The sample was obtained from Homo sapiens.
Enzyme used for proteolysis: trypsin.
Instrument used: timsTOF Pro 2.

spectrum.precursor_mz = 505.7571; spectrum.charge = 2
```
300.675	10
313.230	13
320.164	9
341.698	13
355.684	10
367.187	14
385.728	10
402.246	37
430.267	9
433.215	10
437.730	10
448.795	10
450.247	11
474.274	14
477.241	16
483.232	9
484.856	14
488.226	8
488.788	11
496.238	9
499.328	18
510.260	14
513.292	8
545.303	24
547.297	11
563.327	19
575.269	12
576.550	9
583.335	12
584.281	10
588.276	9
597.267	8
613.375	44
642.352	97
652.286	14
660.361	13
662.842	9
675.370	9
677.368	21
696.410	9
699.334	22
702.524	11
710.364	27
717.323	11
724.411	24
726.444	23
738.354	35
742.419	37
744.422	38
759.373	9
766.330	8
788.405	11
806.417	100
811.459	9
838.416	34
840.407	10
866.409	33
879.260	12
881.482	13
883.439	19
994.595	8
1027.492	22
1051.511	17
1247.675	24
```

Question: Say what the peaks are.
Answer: {"y3-NH3": 433.215, "y3": 450.247, "y7++": 477.241, "y4-CH4SO": 499.328, "y4": 563.327, "y5-CH4SO": 613.375, "y5": 677.368, "y6-H2O": 788.405, "y6": 806.417}

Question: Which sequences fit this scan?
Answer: {"GFENIM[Oxidation]KR": "99%"}